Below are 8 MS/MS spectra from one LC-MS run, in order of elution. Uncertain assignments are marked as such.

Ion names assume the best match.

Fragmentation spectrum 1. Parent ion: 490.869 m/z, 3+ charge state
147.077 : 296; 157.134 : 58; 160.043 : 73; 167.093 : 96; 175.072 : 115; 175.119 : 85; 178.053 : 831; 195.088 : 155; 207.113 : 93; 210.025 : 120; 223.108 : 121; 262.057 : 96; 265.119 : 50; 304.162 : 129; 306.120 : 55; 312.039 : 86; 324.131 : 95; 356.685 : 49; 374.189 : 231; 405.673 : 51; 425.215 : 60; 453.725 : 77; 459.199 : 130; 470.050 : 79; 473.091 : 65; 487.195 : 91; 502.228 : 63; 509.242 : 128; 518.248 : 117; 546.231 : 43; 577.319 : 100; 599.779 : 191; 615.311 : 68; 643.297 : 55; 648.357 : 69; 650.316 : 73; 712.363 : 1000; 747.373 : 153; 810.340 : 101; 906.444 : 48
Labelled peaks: 147.077 a2 | 167.093 int. GH-CO | 175.072 b2 | 175.119 y1 | 195.088 int. GH | 304.162 y2 | 306.120 int. EGH-H2O | 324.131 int. EGH | 356.685 y6-H3PO4++ | 405.673 y6++ | 425.215 y7-H3PO4++ | 453.725 y8-H3PO4++ | 487.195 int. YEGH | 502.228 y4-H3PO4 | 518.248 y9-H3PO4++ | 599.779 y10-H3PO4++ | 615.311 y5-H3PO4 | 643.297 y11-H3PO4++ | 712.363 y6-H3PO4 | 810.340 y6 | 906.444 y8-H3PO4
Peptide: SSYEGHPLS[Phospho]EER 95%
Calculated mass: 1469.5824 Da
Backbone bonds with an ion: 4 of 11

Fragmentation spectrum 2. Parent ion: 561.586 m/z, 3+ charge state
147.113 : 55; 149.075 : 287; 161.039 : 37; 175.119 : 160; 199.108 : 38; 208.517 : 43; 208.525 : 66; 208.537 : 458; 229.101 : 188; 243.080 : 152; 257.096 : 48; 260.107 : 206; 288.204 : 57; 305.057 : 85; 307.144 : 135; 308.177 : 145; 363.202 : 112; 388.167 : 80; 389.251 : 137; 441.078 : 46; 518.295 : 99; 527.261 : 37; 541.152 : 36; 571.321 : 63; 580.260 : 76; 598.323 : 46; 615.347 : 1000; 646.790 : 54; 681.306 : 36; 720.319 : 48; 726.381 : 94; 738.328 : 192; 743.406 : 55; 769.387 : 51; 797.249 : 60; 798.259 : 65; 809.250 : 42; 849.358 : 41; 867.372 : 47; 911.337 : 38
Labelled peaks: 175.119 y1 | 243.080 b2-NH3 | 260.107 b2 | 288.204 y2 | 308.177 y5++ | 363.202 y6-H2O++ | 388.167 b3 | 389.251 y3 | 518.295 y4 | 598.323 y5-NH3 | 615.347 y5 | 726.381 y6-NH3 | 743.406 y6 | 809.250 b7-H2O
Peptide: MQQVEASLQPETLR + an iron(III) ion in place of three protons (+52.911 Da) (site open) 90%

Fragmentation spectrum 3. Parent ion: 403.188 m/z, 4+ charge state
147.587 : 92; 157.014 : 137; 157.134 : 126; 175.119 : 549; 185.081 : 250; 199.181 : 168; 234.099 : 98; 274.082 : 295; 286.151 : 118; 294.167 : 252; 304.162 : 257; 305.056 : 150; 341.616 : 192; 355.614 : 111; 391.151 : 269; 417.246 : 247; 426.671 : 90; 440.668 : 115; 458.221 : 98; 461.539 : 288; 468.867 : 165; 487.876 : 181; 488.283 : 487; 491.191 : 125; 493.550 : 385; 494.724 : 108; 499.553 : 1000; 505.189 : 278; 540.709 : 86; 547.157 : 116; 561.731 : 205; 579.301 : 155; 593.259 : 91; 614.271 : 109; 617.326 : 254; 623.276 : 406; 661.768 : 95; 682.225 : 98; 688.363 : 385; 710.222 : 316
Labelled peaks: 175.119 y1 | 286.151 y2-H2O | 304.162 y2 | 417.246 y3 | 461.539 y12+++ | 488.283 y4 | 499.553 y14+++ | 561.731 b11++ | 614.271 y11-H2O++ | 617.326 y5 | 623.276 y11++ | 688.363 y6
Peptide: IGGHGAEYVAEALER + a calcium ion in place of two protons (+37.947 Da) (site open) 90%

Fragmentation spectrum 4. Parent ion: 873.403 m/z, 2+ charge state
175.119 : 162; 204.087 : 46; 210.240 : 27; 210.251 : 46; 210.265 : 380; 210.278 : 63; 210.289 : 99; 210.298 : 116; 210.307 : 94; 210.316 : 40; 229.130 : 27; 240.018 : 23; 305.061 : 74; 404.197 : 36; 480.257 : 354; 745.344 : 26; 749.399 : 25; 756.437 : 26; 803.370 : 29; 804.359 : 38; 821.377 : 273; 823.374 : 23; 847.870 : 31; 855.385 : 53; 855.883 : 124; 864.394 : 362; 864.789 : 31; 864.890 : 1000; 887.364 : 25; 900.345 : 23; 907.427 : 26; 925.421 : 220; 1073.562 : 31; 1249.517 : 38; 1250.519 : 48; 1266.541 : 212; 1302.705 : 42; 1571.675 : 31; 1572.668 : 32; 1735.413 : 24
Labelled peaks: none
Peptide: unknown

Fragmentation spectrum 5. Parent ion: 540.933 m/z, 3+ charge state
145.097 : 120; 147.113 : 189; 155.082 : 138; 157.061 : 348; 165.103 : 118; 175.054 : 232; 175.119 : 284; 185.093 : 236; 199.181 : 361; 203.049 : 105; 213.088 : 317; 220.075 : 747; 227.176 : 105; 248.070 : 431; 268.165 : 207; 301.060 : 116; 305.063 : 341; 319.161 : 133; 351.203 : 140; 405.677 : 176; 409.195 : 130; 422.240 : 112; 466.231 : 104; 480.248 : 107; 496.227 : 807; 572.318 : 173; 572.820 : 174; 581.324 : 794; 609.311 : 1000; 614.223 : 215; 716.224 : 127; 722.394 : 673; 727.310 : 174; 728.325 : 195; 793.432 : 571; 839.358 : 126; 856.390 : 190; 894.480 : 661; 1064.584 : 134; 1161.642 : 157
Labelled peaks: 155.082 int. PG | 175.119 y1 | 185.093 int. SP | 199.181 int. LL-CO | 213.088 int. PD | 220.075 a2 | 227.176 int. LL | 248.070 b2 | 268.165 int. PGL | 409.195 y3 | 480.248 int. PDPGL | 496.227 y4 | 572.318 y11-H2O++ | 572.820 y11-H2O++ iso1 | 581.324 y11++ | 609.311 y5 | 614.223 b6 | 722.394 y6 | 727.310 b7 | 793.432 y7 | 894.480 y8 | 1064.584 y10 | 1161.642 y11
Peptide: C[Carbamidomethyl]SPDPGLTALLSD[Dehydrated]HR 85%; alternatively something unlisted 15%
Calculated mass: 1619.7726 Da
Backbone bonds with an ion: 11 of 14

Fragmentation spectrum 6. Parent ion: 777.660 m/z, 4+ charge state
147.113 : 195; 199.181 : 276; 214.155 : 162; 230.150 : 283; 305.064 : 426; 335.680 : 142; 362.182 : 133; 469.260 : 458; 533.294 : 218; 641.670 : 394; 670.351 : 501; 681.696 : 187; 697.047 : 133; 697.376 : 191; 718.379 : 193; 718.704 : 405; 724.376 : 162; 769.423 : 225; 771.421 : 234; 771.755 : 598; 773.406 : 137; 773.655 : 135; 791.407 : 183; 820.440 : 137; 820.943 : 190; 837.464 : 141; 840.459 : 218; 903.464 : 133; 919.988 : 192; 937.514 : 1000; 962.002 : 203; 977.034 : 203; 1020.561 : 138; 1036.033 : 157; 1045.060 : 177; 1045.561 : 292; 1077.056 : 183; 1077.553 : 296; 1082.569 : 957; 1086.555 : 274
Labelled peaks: 147.113 y1 | 199.181 a2 | 335.680 y6++ | 469.260 y9++ | 533.294 y5 | 641.670 b17+++ | 670.351 y6 | 724.376 b6 | 769.423 y7 | 773.406 parent-NH3++++ | 773.655 parent-NH3++++ iso1 | 820.440 b14++ | 820.943 b14++ iso1 | 837.464 b7 | 840.459 y8 | 937.514 y9 | 962.002 b17++ | 1020.561 y10-H2O | 1036.033 y19++ | 1077.056 b19-H2O++ | 1077.553 y20-H2O++ | 1086.555 y20++
Peptide: LLSHC[Carbamidomethyl]LLVTLASH[Carbamidomethyl]HPADFTPAVHASLDK 20%; alternatively LLSHC[Carbamidomethyl]LLVTLASHH[Carbamidomethyl]PADFTPAVHASLDK 20%; alternatively something unlisted 60%
The site of the modification is ambiguous.

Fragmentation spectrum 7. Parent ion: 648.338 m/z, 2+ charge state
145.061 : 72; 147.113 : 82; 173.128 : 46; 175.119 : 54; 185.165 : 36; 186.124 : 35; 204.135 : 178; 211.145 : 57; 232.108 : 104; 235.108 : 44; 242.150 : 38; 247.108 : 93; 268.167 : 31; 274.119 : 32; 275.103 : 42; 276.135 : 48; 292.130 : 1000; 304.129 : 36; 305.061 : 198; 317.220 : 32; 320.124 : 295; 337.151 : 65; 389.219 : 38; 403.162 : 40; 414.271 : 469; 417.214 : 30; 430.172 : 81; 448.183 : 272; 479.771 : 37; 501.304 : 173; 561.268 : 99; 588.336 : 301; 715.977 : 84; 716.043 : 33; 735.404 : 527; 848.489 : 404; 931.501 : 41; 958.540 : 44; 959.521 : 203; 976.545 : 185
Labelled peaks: 145.061 a1 | 147.113 y1 | 186.124 y2-H2O | 204.135 y2 | 211.145 int. PL | 235.108 int. FS | 242.150 y5-H2O++ | 268.167 int. PLG | 276.135 int. FQ | 292.130 a2 | 317.220 y3 | 320.124 b2 | 389.219 int. FQL | 414.271 y4 | 430.172 b3-H2O | 448.183 b3 | 479.771 y9-H2O++ | 501.304 y5 | 561.268 b4 | 588.336 y6 | 735.404 y7 | 848.489 y8 | 958.540 y9-H2O | 959.521 y9-NH3 | 976.545 y9
Peptide: [Carbamidomethyl]-DFQLFSSPLGK 50%; alternatively D[Carbamidomethyl]FQLFSSPLGK 20%; alternatively something unlisted 30%
The site of the modification is ambiguous.

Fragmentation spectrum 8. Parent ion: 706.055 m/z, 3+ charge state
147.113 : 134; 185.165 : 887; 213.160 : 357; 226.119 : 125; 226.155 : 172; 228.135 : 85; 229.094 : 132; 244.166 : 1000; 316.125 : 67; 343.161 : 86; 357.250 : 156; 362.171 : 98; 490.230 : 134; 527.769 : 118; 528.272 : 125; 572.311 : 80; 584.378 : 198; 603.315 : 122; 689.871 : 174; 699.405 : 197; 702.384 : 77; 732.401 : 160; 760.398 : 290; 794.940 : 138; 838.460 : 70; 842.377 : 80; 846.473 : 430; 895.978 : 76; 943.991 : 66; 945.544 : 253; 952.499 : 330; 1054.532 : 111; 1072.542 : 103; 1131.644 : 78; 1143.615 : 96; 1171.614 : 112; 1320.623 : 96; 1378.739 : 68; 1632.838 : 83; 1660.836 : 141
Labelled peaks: none
Peptide: unknown

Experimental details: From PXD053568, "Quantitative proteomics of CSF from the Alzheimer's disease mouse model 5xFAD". Organism(s): Mus musculus. The study tests how amyloid pathology in the 5xFAD Alzheimer's disease mouse model changes the cerebrospinal fluid proteome, using an improved CSF collection method. CSF from 7-month-old 5xFAD mice and wild-type littermates (n = 5 each) was analysed by label-free LC-MS/MS with both data-dependent and data-independent acquisition. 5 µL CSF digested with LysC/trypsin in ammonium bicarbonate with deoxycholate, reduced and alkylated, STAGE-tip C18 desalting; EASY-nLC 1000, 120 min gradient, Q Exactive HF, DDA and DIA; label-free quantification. Sample details: material: cerebrospinal fluid. Digestion enzyme: trypsin. MS/MS on Q Exactive HF, fragmentation by HCD.